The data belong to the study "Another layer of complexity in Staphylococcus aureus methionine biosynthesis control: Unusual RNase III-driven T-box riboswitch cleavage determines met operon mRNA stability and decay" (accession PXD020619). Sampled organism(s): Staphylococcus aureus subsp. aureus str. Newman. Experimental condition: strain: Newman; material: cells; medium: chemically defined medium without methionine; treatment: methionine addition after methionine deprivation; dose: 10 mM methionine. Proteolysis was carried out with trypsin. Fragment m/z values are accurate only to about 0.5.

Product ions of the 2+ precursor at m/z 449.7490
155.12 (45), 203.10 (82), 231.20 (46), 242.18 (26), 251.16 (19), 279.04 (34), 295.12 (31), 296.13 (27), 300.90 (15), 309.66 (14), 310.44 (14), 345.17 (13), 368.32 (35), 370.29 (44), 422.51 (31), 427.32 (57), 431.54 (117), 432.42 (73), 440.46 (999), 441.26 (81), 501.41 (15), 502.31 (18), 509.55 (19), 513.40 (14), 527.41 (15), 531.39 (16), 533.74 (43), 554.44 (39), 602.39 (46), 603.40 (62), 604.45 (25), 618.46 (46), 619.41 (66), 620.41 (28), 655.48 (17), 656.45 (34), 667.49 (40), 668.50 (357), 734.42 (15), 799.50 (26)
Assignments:
- y1 +K(+8.01), 155.12
- y3 +VN, 368.32
- y5 +SV, 554.44
- y6 +N, 668.50
- y7 +M, 799.50
- b2 +VM, 231.20
- a2, 203.10
- a6, 602.39
- precursor-H2O^2+, 440.46
Candidate: VMNSVVNK(+8.01)
Probability correct: 0.99
Lower-ranked matches: none close
Monoisotopic mass: 897.4833 Da
Precursor mass error: +0.1 ppm
Explained intensity: 61%
Bond coverage: 5 of 7
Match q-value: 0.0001
Protein match: Esterase-like protein (NWMN_2251, A0A0H3KA53)
Protein positions: 6-13
Protein's organism: Staphylococcus aureus
Observed mass: 897.483 Da
Residues whose order the peaks leave open: S4-V5, V6-N7